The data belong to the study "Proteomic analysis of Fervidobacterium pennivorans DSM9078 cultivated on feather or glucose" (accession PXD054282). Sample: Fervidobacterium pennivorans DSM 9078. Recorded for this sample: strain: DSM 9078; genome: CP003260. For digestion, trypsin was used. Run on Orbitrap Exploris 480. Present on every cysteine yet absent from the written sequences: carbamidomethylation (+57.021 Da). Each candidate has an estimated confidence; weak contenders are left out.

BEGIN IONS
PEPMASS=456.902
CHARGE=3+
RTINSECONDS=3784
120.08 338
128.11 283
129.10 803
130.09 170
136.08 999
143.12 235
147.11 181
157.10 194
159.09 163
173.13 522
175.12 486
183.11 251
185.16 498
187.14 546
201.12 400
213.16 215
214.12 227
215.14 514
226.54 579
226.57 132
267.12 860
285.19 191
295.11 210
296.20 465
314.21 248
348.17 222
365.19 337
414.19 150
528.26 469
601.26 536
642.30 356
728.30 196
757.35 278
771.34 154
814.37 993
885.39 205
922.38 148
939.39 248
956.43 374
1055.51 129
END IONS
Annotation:
- 175.12: y1
- 365.19: y2
- 528.26: y3
- 642.30: y4
- 771.34: y5
- 885.39: y6
- 956.43: y7
- 201.12: b2
- 314.21: b3
- 348.17: y2-NH3
- 939.39: y7-NH3
- 183.11: b2-H2O
- 296.20: b3-H2O
- 173.13: a2
- 185.16: int(LV-CO)
- 187.14: int(TL-CO)
- 213.16: int(LV)
- 215.14: int(TL)
- 136.08: imm(Y)
- 159.09: imm(W)
Peptide call: VTLVANENYW(+3.99)R (prob. 90%)
PTMs: oxidation to kynurenine on W10; Chemical formula: C61H93N17O19; Monoisotopic mass: 1367.6834 Da; Cleavages seen: 9 of 10; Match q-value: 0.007; Protein match: ABC-type dipeptide transport system, periplasmic component (Ferpe_0761, H9UBI5); Residues: 269-279; Measured neutral mass: 1367.684 Da